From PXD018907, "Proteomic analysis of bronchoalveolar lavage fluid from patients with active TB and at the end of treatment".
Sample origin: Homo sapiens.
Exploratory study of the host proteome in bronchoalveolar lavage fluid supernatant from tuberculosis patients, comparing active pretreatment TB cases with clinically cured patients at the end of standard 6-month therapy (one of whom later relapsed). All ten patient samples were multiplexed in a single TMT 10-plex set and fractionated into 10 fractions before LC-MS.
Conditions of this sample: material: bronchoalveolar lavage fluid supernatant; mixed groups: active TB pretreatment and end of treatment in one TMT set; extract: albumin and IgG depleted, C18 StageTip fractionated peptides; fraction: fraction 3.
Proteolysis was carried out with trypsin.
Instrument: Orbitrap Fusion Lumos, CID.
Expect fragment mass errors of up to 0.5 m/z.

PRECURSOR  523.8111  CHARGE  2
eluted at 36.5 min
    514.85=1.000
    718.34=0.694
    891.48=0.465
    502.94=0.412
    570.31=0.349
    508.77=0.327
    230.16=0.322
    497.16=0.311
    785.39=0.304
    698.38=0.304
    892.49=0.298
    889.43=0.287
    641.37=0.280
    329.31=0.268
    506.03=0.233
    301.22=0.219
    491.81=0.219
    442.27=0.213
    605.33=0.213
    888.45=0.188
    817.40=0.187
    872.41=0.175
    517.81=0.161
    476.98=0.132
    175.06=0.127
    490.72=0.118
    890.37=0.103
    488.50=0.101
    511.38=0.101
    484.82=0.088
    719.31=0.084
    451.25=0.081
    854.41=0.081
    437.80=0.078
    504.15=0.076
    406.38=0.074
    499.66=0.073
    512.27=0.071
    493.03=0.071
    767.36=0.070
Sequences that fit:
1. (+229.16)-VLQAGSSR, probability 0.99
Modifications: a TMT 6/10/11-plex tag on the N-terminus; Mass error: -0.6 ppm; Share of listed intensity explained: 49%; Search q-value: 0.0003; Protein: Angiotensin-converting enzyme (ACE, P12821); Residues: 572-579; Order not fixed by the main ion series: none
Annotated peaks: y1 (175.06); a1 (301.22); b1 (329.31); b2 (442.27); precursor-H2O²⁺ (514.85); b3 (570.31); y6 (605.33); b4 (641.37); b5 (698.38); y7 (718.34); y7+i (719.31); b6-H2O (767.36); b6 (785.39); b7-H2O (854.41); b7 (872.41)